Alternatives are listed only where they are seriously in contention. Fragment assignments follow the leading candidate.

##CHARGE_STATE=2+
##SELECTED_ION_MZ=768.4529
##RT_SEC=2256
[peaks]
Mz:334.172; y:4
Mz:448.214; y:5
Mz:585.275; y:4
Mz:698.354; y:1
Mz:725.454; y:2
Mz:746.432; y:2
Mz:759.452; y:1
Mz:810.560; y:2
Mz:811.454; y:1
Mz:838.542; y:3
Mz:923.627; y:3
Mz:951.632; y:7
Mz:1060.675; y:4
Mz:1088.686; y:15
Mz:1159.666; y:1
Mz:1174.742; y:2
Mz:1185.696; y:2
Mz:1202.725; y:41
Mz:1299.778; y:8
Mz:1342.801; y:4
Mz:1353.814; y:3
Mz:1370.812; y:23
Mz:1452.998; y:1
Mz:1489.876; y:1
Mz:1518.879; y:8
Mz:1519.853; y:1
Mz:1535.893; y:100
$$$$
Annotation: {"334.172": "y3+", "448.214": "y4+", "585.275": "y5+", "698.354": "y6+", "725.454": "b6+", "759.452": "precursor-H2O++", "838.542": "b7+", "923.627": "a8+", "951.632": "b8+", "1060.675": "a9+", "1088.686": "b9+", "1174.742": "a10+", "1185.696": "b10-NH3+", "1202.725": "b10+", "1299.778": "b11+", "1342.801": "a12+", "1370.812": "b12+", "1535.893": "precursor+"}
Interpretation: LKVRVELLHNPAF (99%)
Modified residues: none; Formula: C72H118N20O17; Monoisotopic mass: 1534.8984 Da; Precursor mass error: -4.6 ppm; Matched intensity: 91%; Protein match: Complement C3 (C3, P01024); Position in protein: 860-872; Observed mass: 1534.891 Da

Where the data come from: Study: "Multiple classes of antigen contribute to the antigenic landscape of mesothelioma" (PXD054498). Taxon: Homo sapiens. Conditions of this sample: material: pleural effusion cells; clinical group: epithelioid malignant pleural mesothelioma; extract: HLA class I peptides (W6/32 immunoprecipitation). Protease: none. Note that the instrument was Bruker Daltonics timsTOF series.